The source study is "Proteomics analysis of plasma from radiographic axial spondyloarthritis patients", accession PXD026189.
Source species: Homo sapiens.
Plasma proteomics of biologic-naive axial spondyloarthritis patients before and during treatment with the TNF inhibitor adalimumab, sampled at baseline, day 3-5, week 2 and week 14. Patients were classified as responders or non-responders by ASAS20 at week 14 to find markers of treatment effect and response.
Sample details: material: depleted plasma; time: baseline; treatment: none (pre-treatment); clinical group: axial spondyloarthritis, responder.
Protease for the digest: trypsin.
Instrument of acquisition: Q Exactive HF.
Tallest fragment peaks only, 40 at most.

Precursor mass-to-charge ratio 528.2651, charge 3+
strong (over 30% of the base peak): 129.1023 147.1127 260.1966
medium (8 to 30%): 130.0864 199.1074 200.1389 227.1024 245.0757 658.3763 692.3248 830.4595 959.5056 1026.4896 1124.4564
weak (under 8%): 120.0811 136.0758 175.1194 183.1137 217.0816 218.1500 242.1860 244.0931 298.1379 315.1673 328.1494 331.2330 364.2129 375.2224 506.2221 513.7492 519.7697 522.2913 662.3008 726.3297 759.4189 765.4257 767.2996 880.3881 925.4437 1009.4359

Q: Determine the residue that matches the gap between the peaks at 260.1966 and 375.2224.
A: The gap comes to 115.0258. The residue that fits is aspartate (D), residue mass 115.0269.

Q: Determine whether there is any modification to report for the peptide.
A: Yes. To report: deamidation on Q4, carbamidomethylation on C7 and deamidation on N8.

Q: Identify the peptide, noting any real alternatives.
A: AKDQ(deam)LTC(cam)N(deam)KFDLK (probable)

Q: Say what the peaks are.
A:
Imm-F	120.0811
y1-18	129.1023
y1-17	130.0864
y1	147.1127
b2-17	183.1137
b2	200.1389
y2-18	242.1860
y2	260.1966
b3-17	298.1379
b3	315.1673
y3	375.2224
internal N(deam)KFD	506.2221
y8(2+)	513.7492
y4	522.2913
b11(2+)	662.3008
y11(2+)	692.3248
y7	925.4437
y8	1026.4896

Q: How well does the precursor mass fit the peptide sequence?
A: Using the theoretical m/z of 528.2642, one obtains an error of +1.6 ppm.

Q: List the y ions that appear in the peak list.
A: y1, y2, y3, y4, y7, y8 and y11.